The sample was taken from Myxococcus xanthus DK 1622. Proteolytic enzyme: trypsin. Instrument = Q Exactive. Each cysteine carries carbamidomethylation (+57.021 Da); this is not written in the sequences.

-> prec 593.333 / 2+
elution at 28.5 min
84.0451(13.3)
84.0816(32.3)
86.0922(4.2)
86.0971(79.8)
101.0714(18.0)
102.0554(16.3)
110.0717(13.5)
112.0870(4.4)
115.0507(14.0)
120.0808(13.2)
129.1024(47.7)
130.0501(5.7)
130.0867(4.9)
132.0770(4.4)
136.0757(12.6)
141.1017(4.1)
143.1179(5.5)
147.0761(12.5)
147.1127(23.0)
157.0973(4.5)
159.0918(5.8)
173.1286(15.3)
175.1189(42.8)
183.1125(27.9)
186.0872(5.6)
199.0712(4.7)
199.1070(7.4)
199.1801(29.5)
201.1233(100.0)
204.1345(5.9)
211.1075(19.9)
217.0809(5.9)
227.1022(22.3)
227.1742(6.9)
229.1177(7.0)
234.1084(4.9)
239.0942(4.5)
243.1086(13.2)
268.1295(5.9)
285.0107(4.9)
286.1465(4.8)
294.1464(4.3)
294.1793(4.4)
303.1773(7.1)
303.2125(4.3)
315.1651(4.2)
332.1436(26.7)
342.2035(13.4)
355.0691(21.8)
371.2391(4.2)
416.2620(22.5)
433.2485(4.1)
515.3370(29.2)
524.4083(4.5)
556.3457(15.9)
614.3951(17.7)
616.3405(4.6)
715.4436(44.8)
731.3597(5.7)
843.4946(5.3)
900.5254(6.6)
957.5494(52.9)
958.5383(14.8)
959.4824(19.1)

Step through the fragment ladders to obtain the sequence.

The precursor m/z of 593.333 at charge 2+ translates to a neutral mass of 1184.651 Da.

y ions in order from the C-terminus, measured from water plus a proton (19.018):
y1 175.1189: +156.1011 = R
y2 303.1773: +128.0584 = Q
y3 416.2620: +113.0847 = L/I
y4 515.3370: +99.0750 = V
y5 614.3951: +99.0581 = V
y6 715.4436: +101.0485 = T
y7 843.4946: +128.0510 = Q
y8 900.5254: +57.0308 = G
y9 957.5494: +57.0240 = G
What is left from the last y ion to MH+: 228.11 = a gap that could be D + L/I, or E + V, or M + P

Partial sequence: [gap 228.11]GGQTVVLQR. Mass does not tell L from I, so L stands for either.

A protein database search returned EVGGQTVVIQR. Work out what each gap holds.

EV weighs 228.111, for the gap of 228.11.
Peptide mass: 1184.651 Da (calculated).

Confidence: 0.99
Assigned peaks: 201.1233 = a2, 86.0971 = immonium L/I, 957.5494 = y9, 129.1024 = internal-VG-28, 715.4436 = y6, 175.1189 = y1, 515.3370 = y4, 416.2620 = y3, 211.1075 = b2-18, 101.0714 = immonium Q, 614.3951 = y5, 102.0554 = a1, 115.0507 = internal-GG, 84.0451 = immonium E-18, 243.1086 = internal-GGQ, 303.1773 = y2, 229.1177 = b2, 900.5254 = y8, 268.1295 = b3-18, 186.0872 = internal-GQ, 843.4946 = y7, 286.1465 = y2-17, 157.0973 = internal-VG, 112.0870 = immonium R-17